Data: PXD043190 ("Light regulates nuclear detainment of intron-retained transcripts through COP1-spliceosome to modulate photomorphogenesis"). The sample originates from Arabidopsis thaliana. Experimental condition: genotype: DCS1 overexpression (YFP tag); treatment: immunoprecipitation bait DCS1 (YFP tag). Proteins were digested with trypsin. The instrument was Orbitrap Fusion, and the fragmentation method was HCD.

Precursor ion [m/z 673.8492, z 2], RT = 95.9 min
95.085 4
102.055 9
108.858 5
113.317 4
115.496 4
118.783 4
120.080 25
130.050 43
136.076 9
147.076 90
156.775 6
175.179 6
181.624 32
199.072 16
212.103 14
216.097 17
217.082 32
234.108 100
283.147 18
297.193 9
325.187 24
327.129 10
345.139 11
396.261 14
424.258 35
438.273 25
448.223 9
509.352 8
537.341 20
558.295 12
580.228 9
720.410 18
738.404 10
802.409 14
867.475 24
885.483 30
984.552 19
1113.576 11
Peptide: VPNLIGGSFVESQ (0.99)
Elemental formula: C60H95N15O20
Monoisotopic mass: 1345.6878 Da
Bonds covered: 7 of 12
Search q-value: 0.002
Termini: one end was not made by the enzyme
Fragment assignments:
234.108,y2+
147.076,y1+
130.050,y1-NH3+
424.258,b4+
217.082,y2-NH3+
885.483,b9+
438.273,int. PNLI
120.080,immonium F
325.187,int. PNL
867.475,b9-H2O+
537.341,b5+
984.552,b10+
720.410,b8-H2O+
216.097,y2-H2O+
396.261,a4+
212.103,int. PN
1113.576,b11+
345.139,y3-H2O+
738.404,b8+
102.055,immonium E